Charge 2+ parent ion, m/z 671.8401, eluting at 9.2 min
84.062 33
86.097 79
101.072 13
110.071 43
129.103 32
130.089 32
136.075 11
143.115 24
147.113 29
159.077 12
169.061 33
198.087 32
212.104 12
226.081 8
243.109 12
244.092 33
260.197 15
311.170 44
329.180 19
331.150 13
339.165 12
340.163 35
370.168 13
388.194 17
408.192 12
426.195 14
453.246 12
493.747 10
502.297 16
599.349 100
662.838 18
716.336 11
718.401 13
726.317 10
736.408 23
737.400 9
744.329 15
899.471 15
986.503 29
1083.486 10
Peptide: EGGISYHPNQLK 0.99
Molecular formula: C59H91N17O19
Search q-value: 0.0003
Species: Apis mellifera
Explained peaks:
| m/z | ion |
|---|---|
| 86.097 | imm L/I |
| 101.072 | imm Q |
| 110.071 | imm H |
| 129.103 | y1-H2O |
| 136.075 | imm Y |
| 147.113 | y1 |
| 159.077 | a2 |
| 169.061 | b2-H2O |
| 212.104 | int(PN) |
| 226.081 | b3-H2O |
| 243.109 | int(NQ) |
| 244.092 | b3 |
| 260.197 | y2 |
| 339.165 | b4-H2O |
| 340.163 | int(PNQ) |
| 426.195 | b5-H2O |
| 453.246 | int(PNQL) |
| 502.297 | y4 |
| 599.349 | y5 |
| 662.838 | precursor-H2O^2 |
| 716.336 | a7 |
| 726.317 | b7-H2O |
| 736.408 | y6 |
| 737.400 | y6 iso1 |
| 744.329 | b7 |
| 899.471 | y7 |
| 986.503 | y8 |
| 1083.486 | b10 |

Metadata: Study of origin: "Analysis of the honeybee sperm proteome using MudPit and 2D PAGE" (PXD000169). The specimen is from Apis mellifera. Conditions of this sample: material: sperm; time: adult male, 2-3 weeks after emergence; method: MudPIT, strong cation exchange then C18, Agilent QTOF. Proteins were proteolysed with trypsin.